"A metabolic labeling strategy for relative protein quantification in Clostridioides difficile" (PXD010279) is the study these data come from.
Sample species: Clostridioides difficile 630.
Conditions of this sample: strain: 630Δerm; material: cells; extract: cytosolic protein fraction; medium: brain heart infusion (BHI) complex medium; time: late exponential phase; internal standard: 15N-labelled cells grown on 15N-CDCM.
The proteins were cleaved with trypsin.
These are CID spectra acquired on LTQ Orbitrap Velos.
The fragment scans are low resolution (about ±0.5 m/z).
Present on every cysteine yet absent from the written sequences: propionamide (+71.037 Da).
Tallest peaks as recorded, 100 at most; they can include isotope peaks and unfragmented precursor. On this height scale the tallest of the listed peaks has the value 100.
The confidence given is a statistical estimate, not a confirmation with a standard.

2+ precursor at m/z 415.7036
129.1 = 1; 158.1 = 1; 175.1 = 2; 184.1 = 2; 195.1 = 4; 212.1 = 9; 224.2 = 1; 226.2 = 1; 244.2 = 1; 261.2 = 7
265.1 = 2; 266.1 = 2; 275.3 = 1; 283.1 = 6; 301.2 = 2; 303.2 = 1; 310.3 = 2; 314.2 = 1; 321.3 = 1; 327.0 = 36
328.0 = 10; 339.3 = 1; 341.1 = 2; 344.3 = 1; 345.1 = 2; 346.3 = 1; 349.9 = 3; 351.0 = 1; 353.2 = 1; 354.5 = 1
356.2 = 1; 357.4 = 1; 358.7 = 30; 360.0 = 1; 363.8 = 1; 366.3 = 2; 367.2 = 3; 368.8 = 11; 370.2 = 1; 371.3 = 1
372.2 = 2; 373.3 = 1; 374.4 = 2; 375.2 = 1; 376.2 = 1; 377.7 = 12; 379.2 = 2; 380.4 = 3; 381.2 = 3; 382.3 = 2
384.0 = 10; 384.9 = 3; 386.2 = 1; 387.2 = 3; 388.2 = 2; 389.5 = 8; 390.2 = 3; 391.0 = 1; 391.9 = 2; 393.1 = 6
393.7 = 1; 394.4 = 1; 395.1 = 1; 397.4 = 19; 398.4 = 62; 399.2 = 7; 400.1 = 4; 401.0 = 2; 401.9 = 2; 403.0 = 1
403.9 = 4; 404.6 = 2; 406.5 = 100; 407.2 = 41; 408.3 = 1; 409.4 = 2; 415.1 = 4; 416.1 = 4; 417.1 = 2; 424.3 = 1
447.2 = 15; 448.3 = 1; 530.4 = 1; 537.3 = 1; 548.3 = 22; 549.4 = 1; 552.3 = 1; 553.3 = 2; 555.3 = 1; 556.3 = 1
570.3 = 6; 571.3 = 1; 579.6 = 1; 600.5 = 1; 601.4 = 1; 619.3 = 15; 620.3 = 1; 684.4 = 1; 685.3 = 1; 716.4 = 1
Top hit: NPATGENK [99%]
Mods: none
Formula: C33H55N11O14
Share of listed intensity explained: 41%
Organism: Clostridioides difficile
Annotation: y2 at 261.2, y3 at 390.2, y4 at 447.2, y5 at 548.3, y6 at 619.3, y7++ at 358.7, b2 at 212.1, b3 at 283.1, b6 at 570.3, b2-NH3 at 195.1, b3-NH3 at 266.1, b4-NH3 at 367.2, precursor-H2O++ at 406.5, y4 M+1 at 448.3, y5 M+1 at 549.4, b6 M+1 at 571.3, y6 M+1 at 620.3